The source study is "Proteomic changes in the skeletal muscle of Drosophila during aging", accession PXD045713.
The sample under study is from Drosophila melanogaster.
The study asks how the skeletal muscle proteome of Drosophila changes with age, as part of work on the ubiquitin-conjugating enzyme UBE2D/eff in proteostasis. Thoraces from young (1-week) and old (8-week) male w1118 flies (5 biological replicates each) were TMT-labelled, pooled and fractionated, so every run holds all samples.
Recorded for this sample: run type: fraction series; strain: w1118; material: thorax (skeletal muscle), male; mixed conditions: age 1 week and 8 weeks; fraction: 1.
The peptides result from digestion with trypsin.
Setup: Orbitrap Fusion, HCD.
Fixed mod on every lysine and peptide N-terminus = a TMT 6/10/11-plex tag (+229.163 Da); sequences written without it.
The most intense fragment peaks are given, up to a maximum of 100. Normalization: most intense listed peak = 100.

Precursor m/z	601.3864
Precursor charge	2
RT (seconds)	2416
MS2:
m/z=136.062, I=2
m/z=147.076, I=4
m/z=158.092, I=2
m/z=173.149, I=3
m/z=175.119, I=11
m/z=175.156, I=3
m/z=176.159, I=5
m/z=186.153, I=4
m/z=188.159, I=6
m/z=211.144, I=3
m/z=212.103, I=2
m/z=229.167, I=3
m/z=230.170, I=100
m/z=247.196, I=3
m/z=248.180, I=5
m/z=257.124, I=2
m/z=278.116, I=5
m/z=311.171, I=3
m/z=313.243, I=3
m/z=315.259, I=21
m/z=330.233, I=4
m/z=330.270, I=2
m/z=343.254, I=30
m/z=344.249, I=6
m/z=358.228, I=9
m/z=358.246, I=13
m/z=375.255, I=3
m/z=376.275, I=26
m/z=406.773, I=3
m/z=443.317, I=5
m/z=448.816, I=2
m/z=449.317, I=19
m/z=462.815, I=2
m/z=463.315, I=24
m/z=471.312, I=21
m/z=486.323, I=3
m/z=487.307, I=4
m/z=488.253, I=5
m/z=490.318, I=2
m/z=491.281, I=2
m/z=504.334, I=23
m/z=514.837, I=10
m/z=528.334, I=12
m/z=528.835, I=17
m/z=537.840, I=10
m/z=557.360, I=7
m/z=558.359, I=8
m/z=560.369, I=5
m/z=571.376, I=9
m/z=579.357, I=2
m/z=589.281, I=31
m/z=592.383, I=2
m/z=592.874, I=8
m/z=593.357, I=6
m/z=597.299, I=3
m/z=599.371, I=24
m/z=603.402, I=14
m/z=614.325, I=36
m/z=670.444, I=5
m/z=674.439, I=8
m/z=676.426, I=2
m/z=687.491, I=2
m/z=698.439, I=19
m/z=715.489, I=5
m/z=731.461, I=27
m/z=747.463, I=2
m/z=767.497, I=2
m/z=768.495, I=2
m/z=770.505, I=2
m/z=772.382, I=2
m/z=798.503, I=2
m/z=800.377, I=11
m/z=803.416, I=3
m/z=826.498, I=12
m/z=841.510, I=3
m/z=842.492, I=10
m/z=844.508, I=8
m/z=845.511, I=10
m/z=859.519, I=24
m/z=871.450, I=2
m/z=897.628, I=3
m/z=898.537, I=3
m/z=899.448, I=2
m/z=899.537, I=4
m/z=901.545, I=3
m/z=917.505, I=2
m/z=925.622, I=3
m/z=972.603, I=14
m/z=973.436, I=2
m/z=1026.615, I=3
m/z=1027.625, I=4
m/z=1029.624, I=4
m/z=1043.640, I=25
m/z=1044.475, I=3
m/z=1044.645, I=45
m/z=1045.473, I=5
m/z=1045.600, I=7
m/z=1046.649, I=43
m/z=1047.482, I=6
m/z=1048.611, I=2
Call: LQGAVQK (99%)
PTMs: only the fixed ones
Theoretical neutral mass: 1200.7596 Da
Backbone bonds with an ion: 6 of 6
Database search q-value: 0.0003
Protein match: Ubiquitin-like modifier-activating enzyme ATG7 (Atg7, Q7JY94)
Order not shown by the fragments: none
Fragment assignments:
* 230.170 = whole tag
* 343.254 = b1+
* 731.461 = y5+
* 376.275 = y1+
* 859.519 = y6+
* 599.371 = b4+
* 504.334 = y2+
* 471.312 = b2+
* 315.259 = a1+
* 698.439 = b5+
* 603.402 = y3+
* 826.498 = b6+
* 528.334 = b3+
* 842.492 = y6-NH3+
* 571.376 = a4+
* 592.874 = precursor-NH3++
* 674.439 = y4+
* 670.444 = a5+
* 443.317 = a2+
* 487.307 = y2-NH3+
* 486.323 = y2-H2O+
* 798.503 = a6+
* 257.124 = int. QGA
* 592.383 = precursor-H2O++